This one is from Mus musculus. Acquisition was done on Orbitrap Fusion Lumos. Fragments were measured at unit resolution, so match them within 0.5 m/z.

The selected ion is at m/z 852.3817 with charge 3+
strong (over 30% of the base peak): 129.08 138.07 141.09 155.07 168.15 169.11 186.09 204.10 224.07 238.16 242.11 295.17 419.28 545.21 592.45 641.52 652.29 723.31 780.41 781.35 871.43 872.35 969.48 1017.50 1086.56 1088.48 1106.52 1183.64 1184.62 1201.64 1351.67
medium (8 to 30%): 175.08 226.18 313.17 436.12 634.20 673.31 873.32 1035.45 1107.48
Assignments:
175.08	y1
419.28	y3
872.35	y7
969.48	y8
641.52	y12²⁺
652.29	b6
723.31	b7
780.41	b8
1035.45	b11
1106.52	b12
313.17	y5-H2O²⁺
673.31	y6-H3PO4
871.43	y8-H3PO4
1086.56	y11-H3PO4
1183.64	y12-H3PO4
634.20	b6-H2O
1017.50	b11-H2O
1088.48	b12-H2O
436.12	y8-H3PO4²⁺ or b4-NH3
781.35	b8 13C
873.32	y7 13C
1107.48	b12 13C
Candidate: EEHGAQAGPASAPAPGSAPTQGS(+79.97)PFR, high, 98%
Elemental formula: C105H160N33O40P | Backbone bonds with an ion: 10 of 25 | Order not shown by the fragments: E1-Q6, P9-S11, P13-A14, P15-A18, T20-S23, P24-F25